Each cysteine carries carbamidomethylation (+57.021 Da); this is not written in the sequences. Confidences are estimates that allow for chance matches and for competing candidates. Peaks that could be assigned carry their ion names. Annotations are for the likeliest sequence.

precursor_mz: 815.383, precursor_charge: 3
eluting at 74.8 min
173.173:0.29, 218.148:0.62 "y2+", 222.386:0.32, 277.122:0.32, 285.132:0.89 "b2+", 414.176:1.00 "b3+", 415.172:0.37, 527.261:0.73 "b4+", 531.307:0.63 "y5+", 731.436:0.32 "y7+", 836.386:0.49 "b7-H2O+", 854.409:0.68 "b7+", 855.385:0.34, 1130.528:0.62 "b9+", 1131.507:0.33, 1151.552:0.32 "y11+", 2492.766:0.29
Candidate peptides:
1) FHELPTEFEYTDGM(+15.99)TVAEIAK (0.90)
Molecular formula: C110H162N24O37S
Calculated monoisotopic mass: 2443.1253 Da
Explained intensity: 74%
Bond coverage: 9 of 20
Measured neutral mass: 2443.127 Da

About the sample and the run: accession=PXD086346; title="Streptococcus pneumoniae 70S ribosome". The material is from Streptococcus pneumoniae TIGR4. Experimental condition: strain: TIGR4; material: purified 70S ribosome; extract: in-gel trypsin digest, three gel slices. Digested with trypsin. Spectra from Q Exactive HF.